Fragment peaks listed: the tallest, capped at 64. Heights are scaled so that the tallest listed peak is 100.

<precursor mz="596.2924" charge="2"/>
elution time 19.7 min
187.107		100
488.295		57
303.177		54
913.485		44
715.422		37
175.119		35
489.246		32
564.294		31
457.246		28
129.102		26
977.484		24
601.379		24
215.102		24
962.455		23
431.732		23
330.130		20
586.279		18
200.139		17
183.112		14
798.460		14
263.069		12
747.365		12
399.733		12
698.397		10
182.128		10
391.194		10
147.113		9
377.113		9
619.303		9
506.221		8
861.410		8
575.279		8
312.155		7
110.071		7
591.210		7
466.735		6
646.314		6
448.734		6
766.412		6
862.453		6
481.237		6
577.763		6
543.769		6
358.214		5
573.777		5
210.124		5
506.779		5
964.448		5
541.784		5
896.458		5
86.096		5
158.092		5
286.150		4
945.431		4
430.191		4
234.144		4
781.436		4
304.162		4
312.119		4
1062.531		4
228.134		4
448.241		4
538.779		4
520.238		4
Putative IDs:
1. DVDM[Oxidation]NIK[Carbamidomethyl]GAR, 75%
Neutral mass: 1190.570 Da
What each peak is:
187.107 → a2
488.295 → y4
303.177 → y3
913.485 → y8-CH4SO
715.422 → y6
175.119 → y1
489.246 → y8++
564.294 → p-CH4SO++
457.246 → y8-CH4SO++
977.484 → y8
601.379 → y5
215.102 → b2
431.732 → y7++
330.130 → b3
200.139 → NI-CO internal
798.460 → y7-CH4SO
263.069 → DM[Oxidation] internal
399.733 → y7-CH4SO++
698.397 → y6-NH3
377.113 → DM[Oxidation]N internal
591.210 → b5
862.453 → y7
358.214 → y6++
506.779 → y9-CH4SO++
86.096 → immonium L/I
158.092 → y1-NH3
286.150 → y3-NH3
312.119 → b3-H2O
228.134 → NI internal
538.779 → y9++

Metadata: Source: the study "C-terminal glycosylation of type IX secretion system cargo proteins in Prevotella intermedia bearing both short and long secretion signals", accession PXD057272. The sample was sourced from Prevotella intermedia ATCC 25611 = DSM 20706. Experimental condition: strain: ATCC 25611; medium: brain-heart infusion and tryptic soy broth with hemin, vitamin K and cysteine; time: 24 h growth. Cleavage enzyme: trypsin. The data come from Orbitrap Fusion Lumos.